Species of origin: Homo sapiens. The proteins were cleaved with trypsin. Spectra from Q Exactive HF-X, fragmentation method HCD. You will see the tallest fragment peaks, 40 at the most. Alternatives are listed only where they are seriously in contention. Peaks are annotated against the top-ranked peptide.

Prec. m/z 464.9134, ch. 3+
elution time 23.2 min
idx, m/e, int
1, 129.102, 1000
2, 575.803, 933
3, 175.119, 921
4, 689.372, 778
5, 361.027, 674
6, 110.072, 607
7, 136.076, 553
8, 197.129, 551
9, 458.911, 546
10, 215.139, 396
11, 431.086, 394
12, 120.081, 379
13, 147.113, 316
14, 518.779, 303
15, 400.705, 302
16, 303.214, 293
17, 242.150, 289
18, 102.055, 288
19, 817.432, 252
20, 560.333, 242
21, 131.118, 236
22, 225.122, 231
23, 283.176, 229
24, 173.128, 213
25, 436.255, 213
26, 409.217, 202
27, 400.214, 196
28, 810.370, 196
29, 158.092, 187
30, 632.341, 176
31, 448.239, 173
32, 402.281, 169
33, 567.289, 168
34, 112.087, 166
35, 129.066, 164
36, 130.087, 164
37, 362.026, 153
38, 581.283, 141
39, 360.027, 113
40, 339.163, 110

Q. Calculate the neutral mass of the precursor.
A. 1391.718 Da, obtained as 3 × (m/z − 1.00728).

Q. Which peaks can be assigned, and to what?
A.
175.119,y1
303.214,y2
402.281,y3
283.176,y4^2
518.779,y8^2
575.803,y9^2
632.341,y10^2
158.092,y1-NH3
225.122,b2-H2O
339.163,b3-H2O
567.289,b5-NH3
810.370,b7-H2O
102.055,a1
215.139,a2
458.911,precursor-H2O^3
112.087,imm. R-NH3
136.076,imm. Y

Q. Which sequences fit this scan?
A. ELNAREDYVKR
Probability: 99%

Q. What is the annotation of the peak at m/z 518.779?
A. Peak at m/z 518.779, assigned y8^2: the last 8 residues (AREDYVKR), charge 2+.

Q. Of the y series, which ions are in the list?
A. y1, y2, y3, y4, y8, y9 and y10.

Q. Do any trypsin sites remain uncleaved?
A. 2, C-terminal to R5 and K10.

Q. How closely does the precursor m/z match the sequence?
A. Calculation gives m/z 464.9125, hence an error of +1.9 ppm.